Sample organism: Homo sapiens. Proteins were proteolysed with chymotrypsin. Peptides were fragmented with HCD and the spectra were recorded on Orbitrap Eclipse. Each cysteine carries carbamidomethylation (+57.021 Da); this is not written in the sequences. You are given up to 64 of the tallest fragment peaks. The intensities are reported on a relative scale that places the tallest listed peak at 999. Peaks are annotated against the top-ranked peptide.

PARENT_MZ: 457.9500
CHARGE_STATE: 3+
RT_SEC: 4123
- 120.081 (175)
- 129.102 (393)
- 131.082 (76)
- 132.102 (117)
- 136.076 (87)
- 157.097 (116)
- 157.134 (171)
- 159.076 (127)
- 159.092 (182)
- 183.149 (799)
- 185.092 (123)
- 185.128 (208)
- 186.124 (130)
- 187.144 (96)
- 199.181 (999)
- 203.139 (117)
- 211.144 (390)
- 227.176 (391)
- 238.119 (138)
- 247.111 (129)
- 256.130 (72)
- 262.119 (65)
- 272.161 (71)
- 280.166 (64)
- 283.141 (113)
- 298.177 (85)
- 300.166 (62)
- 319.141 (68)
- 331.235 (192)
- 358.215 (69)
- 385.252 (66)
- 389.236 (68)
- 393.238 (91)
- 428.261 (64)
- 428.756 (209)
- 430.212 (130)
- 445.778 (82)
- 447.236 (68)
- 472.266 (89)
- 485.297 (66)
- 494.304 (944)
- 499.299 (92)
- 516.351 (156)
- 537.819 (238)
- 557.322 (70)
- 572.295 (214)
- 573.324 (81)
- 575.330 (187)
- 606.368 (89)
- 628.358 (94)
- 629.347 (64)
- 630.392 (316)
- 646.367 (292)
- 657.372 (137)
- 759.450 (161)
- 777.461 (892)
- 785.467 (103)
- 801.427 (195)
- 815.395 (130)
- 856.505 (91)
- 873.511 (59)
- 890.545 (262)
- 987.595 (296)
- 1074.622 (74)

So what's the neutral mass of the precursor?
Multiplying (m/z − 1.00728) by 3 gives a neutral mass of 1370.828 Da.

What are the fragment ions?
y1 +L 132.102 | y2 +A 203.139 | y3 +K 331.235 | y5 +GK 516.351 | y6 +N 630.392 | y7 +F 777.461 | y7 2+ 389.236 | y8 +I 890.545 | y8 2+ 445.778 | y9 +P 987.595 | y9 2+ 494.304 | y10 +S 1074.622 | y10 2+ 537.819 | b2 +IL 227.176 | y2-H2O 185.128 | a2 199.181 | AS-CO internal 131.082 | SP-CO internal 157.097 | AS internal 159.076 | PI-CO internal 183.149 | SP internal 185.092 | GK internal 186.124 | PI internal 211.144 | ASP-H2O internal 238.119 | ASP internal 256.130 | FN internal 262.119 | LAS internal 272.161 | SPI-H2O internal 280.166 | SPI internal 298.177 | NGK internal 300.166 | FNG internal 319.141 | PIF internal 358.215 | NGKK internal 428.261 | FNGK internal 447.236 | PIFNGK internal 657.372 | immonium F 120.081

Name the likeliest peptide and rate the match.
ILASPIFNGKKAL
ID confidence: almost certain, 99%